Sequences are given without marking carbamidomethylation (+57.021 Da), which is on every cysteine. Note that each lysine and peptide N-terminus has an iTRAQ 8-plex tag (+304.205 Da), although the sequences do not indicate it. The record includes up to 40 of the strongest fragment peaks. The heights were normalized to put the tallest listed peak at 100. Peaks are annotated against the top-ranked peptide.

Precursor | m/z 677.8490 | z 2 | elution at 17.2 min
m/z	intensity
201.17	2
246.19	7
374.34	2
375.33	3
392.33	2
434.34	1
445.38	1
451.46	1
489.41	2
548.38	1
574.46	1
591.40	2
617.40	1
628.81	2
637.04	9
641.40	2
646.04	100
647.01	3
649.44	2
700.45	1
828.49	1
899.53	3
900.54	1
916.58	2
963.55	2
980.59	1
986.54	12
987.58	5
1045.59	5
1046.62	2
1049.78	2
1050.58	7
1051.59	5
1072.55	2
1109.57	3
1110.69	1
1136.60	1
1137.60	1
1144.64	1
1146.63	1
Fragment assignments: [(246.19, "y2"), (375.33, "y3"), (591.40, "b3"), (980.59, "b6"), (1109.57, "b7"), (1110.69, "b7 isotope")]
Sequence: SAQM[Oxidation]LEEAR
Confidence in the match: 90%
PTMs: oxidation on M4
Matched intensity: 9%
Precursor neutral mass: 1353.683 Da
Residues the ladder does not order: S1-Q3, M4-E6, A8-R9

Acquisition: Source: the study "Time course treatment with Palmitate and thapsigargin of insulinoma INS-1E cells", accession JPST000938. The sample under study is from Rattus rattus. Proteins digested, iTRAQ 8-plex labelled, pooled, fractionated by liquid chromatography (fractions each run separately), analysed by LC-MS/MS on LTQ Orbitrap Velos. Cleaved with trypsin. These are CID spectra acquired on LTQ Orbitrap Velos. Low-resolution MS/MS; allow 0.5 m/z on fragment masses.